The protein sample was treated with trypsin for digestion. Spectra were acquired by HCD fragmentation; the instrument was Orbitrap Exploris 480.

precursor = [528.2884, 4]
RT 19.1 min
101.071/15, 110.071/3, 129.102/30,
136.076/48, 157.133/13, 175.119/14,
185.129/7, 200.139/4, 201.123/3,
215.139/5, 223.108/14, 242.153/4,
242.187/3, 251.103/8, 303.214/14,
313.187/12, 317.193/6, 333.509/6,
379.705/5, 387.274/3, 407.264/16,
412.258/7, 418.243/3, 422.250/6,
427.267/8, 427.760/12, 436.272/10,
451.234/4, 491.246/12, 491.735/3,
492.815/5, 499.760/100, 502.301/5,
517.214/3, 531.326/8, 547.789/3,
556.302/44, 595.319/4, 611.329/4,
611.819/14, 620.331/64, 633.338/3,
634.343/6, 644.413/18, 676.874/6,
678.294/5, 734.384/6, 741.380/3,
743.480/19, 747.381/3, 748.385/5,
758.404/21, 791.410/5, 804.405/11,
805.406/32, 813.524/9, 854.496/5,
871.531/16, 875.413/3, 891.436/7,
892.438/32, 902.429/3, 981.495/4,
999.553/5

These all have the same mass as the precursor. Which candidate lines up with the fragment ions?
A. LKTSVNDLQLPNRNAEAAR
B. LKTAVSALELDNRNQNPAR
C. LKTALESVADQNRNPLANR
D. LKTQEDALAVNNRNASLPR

Answer: A

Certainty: near certain
Fragment annotation: 175.119 y1+, 317.193 y3+, 451.234 y8++, 499.760 y9++, 333.509 y9+++, 556.302 y10++, 620.331 y11++, 676.874 y12++, 734.384 y13++, 791.410 y14++, 242.187 b2+, 758.404 b7+, 379.705 b7++, 999.553 b9+, 981.495 y9-NH3+, 491.246 y9-NH3++, 547.789 y10-NH3++, 611.329 y11-H2O++, 611.819 y11-NH3++, 412.258 b4-H2O+, 313.187 b6-H2O++, 741.380 b7-NH3+, 101.071 immonium Q
Probable second peptide in the scan: YSGNMDVIR/2 at m/z 527.75, with 251.103 b2+, 387.274 y3+, 502.301 y4+, 633.338 y5+, 747.381 y6+, 804.405 y7+, 891.436 y8+